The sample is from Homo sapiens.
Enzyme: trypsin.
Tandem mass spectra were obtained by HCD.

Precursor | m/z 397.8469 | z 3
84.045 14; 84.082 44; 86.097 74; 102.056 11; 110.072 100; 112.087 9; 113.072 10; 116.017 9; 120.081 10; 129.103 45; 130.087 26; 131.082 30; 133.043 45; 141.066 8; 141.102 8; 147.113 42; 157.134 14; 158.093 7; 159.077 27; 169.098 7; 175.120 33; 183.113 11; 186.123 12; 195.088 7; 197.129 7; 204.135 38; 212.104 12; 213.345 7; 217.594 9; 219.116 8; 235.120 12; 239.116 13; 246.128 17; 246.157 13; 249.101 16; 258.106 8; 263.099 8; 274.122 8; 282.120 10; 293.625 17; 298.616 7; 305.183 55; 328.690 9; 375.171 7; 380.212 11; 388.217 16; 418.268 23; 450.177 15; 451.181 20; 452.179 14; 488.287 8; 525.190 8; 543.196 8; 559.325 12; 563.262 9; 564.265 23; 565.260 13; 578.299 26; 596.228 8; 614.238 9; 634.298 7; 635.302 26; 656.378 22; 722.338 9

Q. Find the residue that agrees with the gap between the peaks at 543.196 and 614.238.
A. The gap equals 71.042 and corresponds to alanine (A), which has a residue mass of 71.037.

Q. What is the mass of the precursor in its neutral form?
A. First m/z − 1.00728, then × 3: 1190.519 Da.

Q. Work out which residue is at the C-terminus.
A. That is lysine (K).

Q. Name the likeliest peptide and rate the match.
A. SGHC(+57.02)TAC(+57.02)LTGK (high)

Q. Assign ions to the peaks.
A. 110.072 -> imm H, 86.097 -> imm L/I, 305.183 -> y3, 129.103 -> y1-H2O, 133.043 -> imm C(cam), 84.082 -> imm K-NH3, 147.113 -> y1, 204.135 -> y2, 578.299 -> y5, 130.087 -> y1-NH3, 418.268 -> y4, 186.123 -> y2-H2O, 282.120 -> b3, 614.238 -> b6, 543.196 -> b5, 263.099 -> b5-H2O++, 596.228 -> b6-H2O, 525.190 -> b5-H2O, 375.171 -> int(C(+57.02)LT), 298.616 -> b6-H2O++

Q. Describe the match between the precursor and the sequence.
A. The theoretical value, m/z 397.8464, yields a relative error of +1.4 ppm.

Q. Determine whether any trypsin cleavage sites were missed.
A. No missed sites.